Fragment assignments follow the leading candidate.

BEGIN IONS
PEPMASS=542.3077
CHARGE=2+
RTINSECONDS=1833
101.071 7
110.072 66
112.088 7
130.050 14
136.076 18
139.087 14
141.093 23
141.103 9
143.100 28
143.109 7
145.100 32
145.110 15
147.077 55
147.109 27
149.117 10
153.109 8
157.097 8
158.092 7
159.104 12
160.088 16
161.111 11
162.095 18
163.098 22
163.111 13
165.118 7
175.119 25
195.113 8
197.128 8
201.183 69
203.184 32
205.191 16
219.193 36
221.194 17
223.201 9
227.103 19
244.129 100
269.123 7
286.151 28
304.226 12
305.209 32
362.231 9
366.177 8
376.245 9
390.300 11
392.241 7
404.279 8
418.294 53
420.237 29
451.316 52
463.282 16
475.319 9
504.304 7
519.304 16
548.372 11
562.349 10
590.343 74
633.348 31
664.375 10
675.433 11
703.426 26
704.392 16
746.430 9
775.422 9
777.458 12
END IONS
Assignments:
y1 +Q	147.077
y2 +P	244.129
b1 +[iTRAQ8plex]-I	418.294
b2 +G	475.319
b3 +D	590.343
b4 +L	703.426
y1-NH3	130.050
y2-NH3	227.103
a1	390.300
a3	562.349
a4	675.433
internal-DLH	366.177
imm. Q	101.071
imm. H	110.072
Call: [iTRAQ8plex]-IGDLHPQ
Confidence: 98%
PTMs: an iTRAQ 8-plex tag on the N-terminus
Elemental formula: C41[13C]7H78N13[15N]O14
Cleavages seen: 6 of 6
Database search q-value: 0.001
Taxon: Homo sapiens
Precursor neutral mass: 1082.601 Da
Specificity: one end was not made by the enzyme
Order not shown by the fragments: none

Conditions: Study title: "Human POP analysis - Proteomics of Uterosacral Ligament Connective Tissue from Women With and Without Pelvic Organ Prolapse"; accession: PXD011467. Sample from Homo sapiens. Sample conditions: material: uterosacral ligament connective tissue. The proteins had been digested by trypsin. The peptides were measured on Q Exactive.